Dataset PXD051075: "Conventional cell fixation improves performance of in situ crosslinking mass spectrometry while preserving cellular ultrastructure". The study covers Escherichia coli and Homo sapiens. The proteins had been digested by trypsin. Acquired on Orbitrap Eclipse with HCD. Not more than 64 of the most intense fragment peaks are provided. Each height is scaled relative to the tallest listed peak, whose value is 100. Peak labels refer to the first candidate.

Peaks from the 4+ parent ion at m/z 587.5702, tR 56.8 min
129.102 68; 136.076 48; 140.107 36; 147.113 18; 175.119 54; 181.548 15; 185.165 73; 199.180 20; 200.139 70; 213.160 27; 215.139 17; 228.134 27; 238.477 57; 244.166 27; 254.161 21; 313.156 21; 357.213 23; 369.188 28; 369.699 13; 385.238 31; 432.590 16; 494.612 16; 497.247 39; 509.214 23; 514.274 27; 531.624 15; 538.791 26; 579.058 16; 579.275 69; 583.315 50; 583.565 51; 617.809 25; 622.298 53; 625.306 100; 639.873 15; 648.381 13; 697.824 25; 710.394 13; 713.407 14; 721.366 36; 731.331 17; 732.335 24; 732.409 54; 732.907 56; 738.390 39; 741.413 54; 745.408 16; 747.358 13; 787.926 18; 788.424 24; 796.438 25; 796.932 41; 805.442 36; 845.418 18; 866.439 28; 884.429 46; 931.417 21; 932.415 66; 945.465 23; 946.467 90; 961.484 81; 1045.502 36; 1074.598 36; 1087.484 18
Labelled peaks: 175.119 y1 +R; 357.213 y5++; 238.477 y5+++; 648.381 y10++; 432.590 y10+++; 741.413 y12++ +GE; 494.612 y12+++; 805.442 y13++ +Q; 254.161 b2 +RP; 369.188 b3 +D; 497.247 b4 +Q; 625.306 b5 +Q; 313.156 b5++; 738.390 b6 +L; 369.699 b6++; 639.873 y10-NH3++; 732.409 y12-H2O++; 796.438 y13-H2O++; 796.932 y13-NH3++; 721.366 b6-NH3; 710.394 a6; 583.315 precursor-NH3++++; 583.565 precursor-NH3++++ iso1; 732.907 y12-H2O++ iso1
Putative peptide: RPDQQLQGEGK[Propionyl]IIDRRPER, 0.85
Elemental formula: C98H167N35O32; Mass error: +0.0 ppm; Backbone bonds with an ion: 9 of 18; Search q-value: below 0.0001; From protein: SERPINE1 mRNA-binding protein 1 (SERBP1, Q8NC51); Position in protein: 112-130; Observed mass: 2346.252 Da; Residues the ladder does not order: R1-P2, G8-E9, G10-D14, R15-E18